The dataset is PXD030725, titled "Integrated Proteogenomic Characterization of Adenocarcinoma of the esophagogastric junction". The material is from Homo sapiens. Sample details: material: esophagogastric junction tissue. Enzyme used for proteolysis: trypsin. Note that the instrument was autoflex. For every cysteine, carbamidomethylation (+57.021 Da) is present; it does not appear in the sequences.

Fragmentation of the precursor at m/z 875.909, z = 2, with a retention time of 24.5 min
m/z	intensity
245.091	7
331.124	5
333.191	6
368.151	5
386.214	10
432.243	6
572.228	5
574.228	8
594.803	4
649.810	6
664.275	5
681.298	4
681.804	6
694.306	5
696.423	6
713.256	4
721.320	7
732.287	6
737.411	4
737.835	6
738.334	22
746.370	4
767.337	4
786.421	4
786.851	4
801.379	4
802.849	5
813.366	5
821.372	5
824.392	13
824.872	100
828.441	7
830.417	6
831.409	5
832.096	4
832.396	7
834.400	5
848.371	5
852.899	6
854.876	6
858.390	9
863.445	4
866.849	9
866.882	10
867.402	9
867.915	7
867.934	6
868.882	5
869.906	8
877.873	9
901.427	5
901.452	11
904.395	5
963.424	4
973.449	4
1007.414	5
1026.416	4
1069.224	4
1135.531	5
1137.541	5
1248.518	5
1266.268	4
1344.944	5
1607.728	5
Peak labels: 386.214 (y3), 830.417 (y7), 901.452 (y8), 681.298 (y12++), 737.835 (y13++), 721.320 (b6), 904.395 (b8-NH3), 867.402 (prec-NH3++), 681.804 (y12++ isotope)
ID: LYLNCGEASQTQNPR (prob. 0.90)
Modifications: only the fixed ones
Elemental formula: C72H115N23O26S
Calculated mass: 1749.8104 Da
Explained intensity: 13%
Bonds covered: 6 of 14
Protein: Guanine nucleotide exchange factor subunit RIC1 (RIC1, Q4ADV7)
Precursor neutral mass: 1749.803 Da
Order taken from the database: L1-Y2, N4-G6, S9-Q12, N13-R15